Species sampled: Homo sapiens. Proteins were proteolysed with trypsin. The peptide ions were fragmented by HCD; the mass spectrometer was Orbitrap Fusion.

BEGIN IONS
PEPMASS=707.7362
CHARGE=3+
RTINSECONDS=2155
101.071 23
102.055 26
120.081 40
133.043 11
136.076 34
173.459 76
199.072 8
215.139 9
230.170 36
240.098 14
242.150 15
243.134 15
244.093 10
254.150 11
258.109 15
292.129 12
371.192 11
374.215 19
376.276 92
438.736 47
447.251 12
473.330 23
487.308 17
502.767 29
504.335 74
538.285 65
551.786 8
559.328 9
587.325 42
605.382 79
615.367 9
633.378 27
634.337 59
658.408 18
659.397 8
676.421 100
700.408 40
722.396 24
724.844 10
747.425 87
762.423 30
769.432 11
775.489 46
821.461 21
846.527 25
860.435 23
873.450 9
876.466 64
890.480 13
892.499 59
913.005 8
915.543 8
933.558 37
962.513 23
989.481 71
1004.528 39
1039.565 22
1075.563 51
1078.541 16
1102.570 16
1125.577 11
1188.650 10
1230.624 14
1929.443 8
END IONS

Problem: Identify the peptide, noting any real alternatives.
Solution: [TMT6plex]-FAGELEQALSAVATQK[TMT6plex]
Estimated confidence: 0.99

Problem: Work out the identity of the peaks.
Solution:
- Imm-Q, 101.071
- Imm-E, 102.055
- Imm-F, 120.081
- EL-CO internal, 215.139
- whole tag, 230.170
- EQ-H2O internal, 240.098
- AVA internal, 242.150
- EL internal, 243.134
- EQ internal, 258.109
- LEQ internal, 371.192
- y1, 376.276
- y2-NH3, 487.308
- y2, 504.335
- y3, 605.382
- b4, 634.337
- y4-H2O, 658.408
- y4-NH3, 659.397
- y4, 676.421
- b5, 747.425
- y5, 775.489
- y6, 846.527
- b6, 876.466
- y7-H2O, 915.543
- y7, 933.558
- b7, 1004.528
- b8, 1075.563
- b9, 1188.650